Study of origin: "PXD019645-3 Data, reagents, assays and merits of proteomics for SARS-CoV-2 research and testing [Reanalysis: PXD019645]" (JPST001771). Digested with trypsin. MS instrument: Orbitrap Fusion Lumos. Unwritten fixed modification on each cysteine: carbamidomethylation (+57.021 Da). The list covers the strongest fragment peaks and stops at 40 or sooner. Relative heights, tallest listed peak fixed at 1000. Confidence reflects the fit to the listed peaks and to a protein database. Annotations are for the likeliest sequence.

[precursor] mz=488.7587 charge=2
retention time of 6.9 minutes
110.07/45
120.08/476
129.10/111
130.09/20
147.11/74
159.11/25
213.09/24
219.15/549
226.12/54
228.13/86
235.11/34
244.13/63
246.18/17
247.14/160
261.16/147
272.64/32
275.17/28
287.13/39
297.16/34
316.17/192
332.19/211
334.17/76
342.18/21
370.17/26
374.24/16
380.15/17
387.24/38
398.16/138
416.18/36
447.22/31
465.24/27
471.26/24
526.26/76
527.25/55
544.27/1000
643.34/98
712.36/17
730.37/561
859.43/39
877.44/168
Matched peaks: 147.11 (y1 +K) | 275.17 (y2 +Q) | 332.19 (y3 +G) | 447.22 (y4 +D) | 544.27 (y5 +P) | 272.64 (y5²⁺) | 643.34 (y6 +V) | 730.37 (y7 +S) | 877.44 (y8 +F) | 247.14 (b2 +VF) | 334.17 (b3 +S) | 129.10 (y1-H2O) | 130.09 (y1-NH3) | 526.26 (y5-H2O) | 527.25 (y5-NH3) | 712.36 (y7-H2O) | 859.43 (y8-H2O) | 316.17 (b3-H2O) | 219.15 (a2) | 213.09 (internal PD) | 235.11 (internal FS) | 398.16 (internal PDGQ) | 120.08 (imm(F))
Potential peptides:
1. VFSVPDGQK (99%)
Mods: none
Precursor error: +0.3 ppm
Matched intensity: 85%
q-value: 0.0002
Order not shown by the fragments: none